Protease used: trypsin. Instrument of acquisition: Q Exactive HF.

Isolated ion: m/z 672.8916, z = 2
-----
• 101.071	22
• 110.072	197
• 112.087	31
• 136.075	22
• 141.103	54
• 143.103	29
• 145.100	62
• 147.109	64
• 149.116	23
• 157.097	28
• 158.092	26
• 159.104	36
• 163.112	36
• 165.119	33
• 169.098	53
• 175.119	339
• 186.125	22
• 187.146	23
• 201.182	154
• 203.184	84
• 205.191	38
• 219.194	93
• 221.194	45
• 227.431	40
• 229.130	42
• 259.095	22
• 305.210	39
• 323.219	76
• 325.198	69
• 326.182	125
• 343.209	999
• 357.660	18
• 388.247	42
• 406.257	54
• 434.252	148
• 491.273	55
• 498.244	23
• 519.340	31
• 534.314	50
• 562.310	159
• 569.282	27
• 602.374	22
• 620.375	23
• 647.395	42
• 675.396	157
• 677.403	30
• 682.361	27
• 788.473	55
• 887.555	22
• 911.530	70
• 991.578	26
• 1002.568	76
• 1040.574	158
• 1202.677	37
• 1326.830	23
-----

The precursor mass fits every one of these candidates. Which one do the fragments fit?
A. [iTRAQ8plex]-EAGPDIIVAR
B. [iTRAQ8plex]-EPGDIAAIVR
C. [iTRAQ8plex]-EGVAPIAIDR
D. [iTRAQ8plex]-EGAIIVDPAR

It is D, [iTRAQ8plex]-EGAIIVDPAR.

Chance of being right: 0.99
Matched peaks: y1+ (175.119), y3+ (343.209), y9+ (911.530), b1+ (434.252), b2+ (491.273), b3+ (562.310), b4+ (675.396), b5+ (788.473), b6+ (887.555), b7+ (1002.568), y1-NH3+ (158.092), y2-NH3+ (229.130), y3-H2O+ (325.198), y3-NH3+ (326.182), a1+ (406.257), a3+ (534.314), a4+ (647.395), internal PA-CO (141.103), internal PA (169.098), immonium R-NH3 (112.087), intact tag (305.210)